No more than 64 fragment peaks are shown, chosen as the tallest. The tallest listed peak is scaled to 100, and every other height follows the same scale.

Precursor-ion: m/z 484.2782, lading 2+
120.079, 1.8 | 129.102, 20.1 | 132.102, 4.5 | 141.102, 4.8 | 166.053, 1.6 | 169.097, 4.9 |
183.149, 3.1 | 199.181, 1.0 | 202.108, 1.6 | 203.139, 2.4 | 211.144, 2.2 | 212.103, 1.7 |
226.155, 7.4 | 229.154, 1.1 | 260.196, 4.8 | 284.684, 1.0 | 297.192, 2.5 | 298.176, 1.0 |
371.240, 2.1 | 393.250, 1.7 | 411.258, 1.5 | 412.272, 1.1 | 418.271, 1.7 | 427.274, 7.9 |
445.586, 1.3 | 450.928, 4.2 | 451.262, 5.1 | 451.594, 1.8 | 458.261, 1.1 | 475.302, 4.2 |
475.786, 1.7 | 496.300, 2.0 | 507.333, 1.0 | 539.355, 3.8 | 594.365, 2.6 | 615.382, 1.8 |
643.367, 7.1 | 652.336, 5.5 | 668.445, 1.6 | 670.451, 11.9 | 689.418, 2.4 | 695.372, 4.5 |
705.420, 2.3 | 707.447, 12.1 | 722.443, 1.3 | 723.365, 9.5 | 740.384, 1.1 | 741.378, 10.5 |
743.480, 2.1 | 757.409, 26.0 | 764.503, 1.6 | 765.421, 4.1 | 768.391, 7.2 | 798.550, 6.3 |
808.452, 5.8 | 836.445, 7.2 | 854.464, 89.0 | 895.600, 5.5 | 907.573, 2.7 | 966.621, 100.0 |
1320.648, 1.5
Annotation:
132.102 y1
203.139 y2
496.300 y4
643.367 y5
757.409 y6
854.464 y7
211.144 b2
765.421 b6
836.445 b7
740.384 y6-NH3
183.149 a2
297.192 a3
808.452 a7
652.336 int. PNFRH
723.365 int. PNFRHA
120.079 imm(F)
Sequence: LPNFRHAL (0.99)
PTMs: none
Elemental formula: C45H70N14O10
Calculated monoisotopic mass: 966.5399 Da
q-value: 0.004
Source protein: 28S rRNA (uridine-N(3))-methyltransferase (SPOUT1, Q5T280)
Protein positions: 301-308
Neutral mass: 966.542 Da
Residues the ladder does not order: R5-H6

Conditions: Sample from Homo sapiens. Experimental condition: strain: C1R.B*07:02; material: B-lymphoblastoid cells; genotype: transfected with HLA-B*07:02; treatment: uninfected; extract: HLA class I peptides immunopurified with W6/32 antibody; fraction: pool 9. Digestion enzyme: none used. The experiment used Q Exactive as its mass spectrometer.